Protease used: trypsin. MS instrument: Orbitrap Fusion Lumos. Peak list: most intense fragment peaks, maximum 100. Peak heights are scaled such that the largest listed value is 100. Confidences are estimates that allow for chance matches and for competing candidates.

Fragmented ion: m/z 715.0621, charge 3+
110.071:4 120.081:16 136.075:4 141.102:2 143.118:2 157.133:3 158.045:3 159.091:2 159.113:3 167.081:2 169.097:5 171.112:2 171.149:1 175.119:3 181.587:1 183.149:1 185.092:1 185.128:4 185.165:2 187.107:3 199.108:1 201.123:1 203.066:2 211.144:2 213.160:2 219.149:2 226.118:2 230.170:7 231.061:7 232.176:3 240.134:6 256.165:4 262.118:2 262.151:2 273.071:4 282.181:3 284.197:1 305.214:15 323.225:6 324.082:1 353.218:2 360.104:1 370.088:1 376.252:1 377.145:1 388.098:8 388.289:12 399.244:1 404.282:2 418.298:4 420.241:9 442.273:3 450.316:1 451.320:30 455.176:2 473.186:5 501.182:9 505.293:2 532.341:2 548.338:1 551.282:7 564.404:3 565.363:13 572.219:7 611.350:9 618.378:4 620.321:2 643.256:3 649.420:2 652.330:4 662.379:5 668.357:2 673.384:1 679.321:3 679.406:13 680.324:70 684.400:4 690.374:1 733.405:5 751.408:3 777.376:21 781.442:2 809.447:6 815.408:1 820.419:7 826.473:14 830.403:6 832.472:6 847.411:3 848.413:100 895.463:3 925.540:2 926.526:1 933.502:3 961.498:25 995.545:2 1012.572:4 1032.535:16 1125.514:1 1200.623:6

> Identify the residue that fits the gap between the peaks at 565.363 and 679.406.
The gap amounts to 114.043; the matching residue is asparagine (N) at residue mass 114.043.

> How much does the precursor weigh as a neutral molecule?
Neutral mass: 2142.164 Da; formula: (m/z − 1.00728) × 3.

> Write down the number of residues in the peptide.
Its length is 14 residues.

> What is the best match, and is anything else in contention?
[+304.2071]-DMEPALAVSVFNNK[+304.2071]
Match probability: 99%
Alternative assignments: none

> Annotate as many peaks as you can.
y1 = 451.32, y2 = 565.36, y3 = 679.41, y4 = 826.47, y5 = 925.54, y6 = 1012.57, b1 = 420.24, b2 = 551.28, b3 = 680.32, b4 = 777.38, b5 = 848.41, b6 = 961.50, b7 = 1032.54, y2-NH3 = 548.34, y3-NH3 = 662.38, y4-NH3 = 809.45, y6-NH3 = 995.55, b5-H2O = 830.40, b9-H2O = 1200.62, a3 = 652.33, a5 = 820.42, a6 = 933.50, internal PA-CO = 141.10, internal AV-CO = 143.12, internal AL-CO = 157.13, internal VS-CO = 159.11, internal PA = 169.10, internal AV = 171.11, internal AL = 185.13, internal VS = 187.11, internal ALA = 256.17, internal FN = 262.12, internal PAL = 282.18, internal LAV = 284.20, internal PALA = 353.22, immonium F = 120.08, whole tag = 305.21

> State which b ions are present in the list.
b1, b2, b3, b4, b5, b6 and b7.

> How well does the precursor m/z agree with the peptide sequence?
From the calculated m/z, 715.0620, an error of +0.2 ppm follows.